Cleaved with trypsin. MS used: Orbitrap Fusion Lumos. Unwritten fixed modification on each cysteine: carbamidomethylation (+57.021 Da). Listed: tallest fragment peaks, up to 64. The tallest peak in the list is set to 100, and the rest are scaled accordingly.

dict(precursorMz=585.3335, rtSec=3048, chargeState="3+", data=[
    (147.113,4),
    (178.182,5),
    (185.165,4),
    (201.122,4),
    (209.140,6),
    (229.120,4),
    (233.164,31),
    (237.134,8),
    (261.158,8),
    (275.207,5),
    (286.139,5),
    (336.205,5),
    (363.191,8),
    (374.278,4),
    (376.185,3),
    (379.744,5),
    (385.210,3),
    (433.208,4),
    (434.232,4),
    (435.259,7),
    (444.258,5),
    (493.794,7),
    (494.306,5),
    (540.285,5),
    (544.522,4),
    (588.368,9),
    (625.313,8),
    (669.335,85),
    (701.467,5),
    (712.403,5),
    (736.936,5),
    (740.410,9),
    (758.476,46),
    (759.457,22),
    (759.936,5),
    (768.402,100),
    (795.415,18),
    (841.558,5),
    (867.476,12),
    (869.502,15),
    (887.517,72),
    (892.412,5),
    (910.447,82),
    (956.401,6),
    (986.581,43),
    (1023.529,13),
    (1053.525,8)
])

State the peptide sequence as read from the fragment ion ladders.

From precursor m/z 585.3335 and charge 3+, the neutral mass comes to 1752.979 Da.

The y-ion series, read from the C-terminus, with a start of 19.018 (water plus a proton):
y1 147.113: +128.095 = K
y2 275.207: +128.094 = K
y3 374.278: +99.071 = V
y5 588.368: +214.090 = a gap (could be D + V, in either order)
y6 701.467: +113.099 = L/I
y7 758.476: +57.009 = G
y8 887.517: +129.041 = E
y9 986.581: +99.064 = V
Step from the final y ion to the whole peptide (MH+): 767.40 = a gap of unknown composition

Series: b; read from: N-terminus; start: a proton (1.007):
b2 237.134: +236.127 = a gap (could be H + V, in either order)
b3 336.205: +99.071 = V
b5 540.285: +204.080 = a gap (could be F + G, in either order)
b6 669.335: +129.050 = E
b7 768.402: +99.067 = V
b8 867.476: +99.074 = V
b10 1053.525: +186.049 = a gap (could be A + D, or E + G, in either order)

The steps fix <gap 236.127>V<gap 204.080>EVVEGL<gap 214.090>VKK, where a mass stands for residues that they leave open. Mass does not tell L from I, so L stands for either.

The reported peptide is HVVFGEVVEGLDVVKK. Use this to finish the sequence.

Gap 236.127 -> HV (236.127)
Gap 204.080 -> FG (204.090)
Gap 214.090 -> DV (214.095)
The peptide's calculated mass is 1752.977 Da.

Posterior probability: 99%
Peak assignments:
ion	m/z
y1	147.11
a2	209.14
b2	237.13
y2	275.21
GEV internal	286.14
b3	336.21
y3	374.28
y7^2	379.74
GEVV internal	385.21
VFGE internal	433.21
b8^2	434.23
y8-H2O^2	435.26
y8^2	444.26
y9^2	493.79
b5	540.29
y5	588.37
b6	669.34
y6	701.47
b14^2	740.41
y7	758.48
b7	768.40
b8	867.48
y8-H2O	869.50
y8	887.52
y9	986.58
b10	1053.53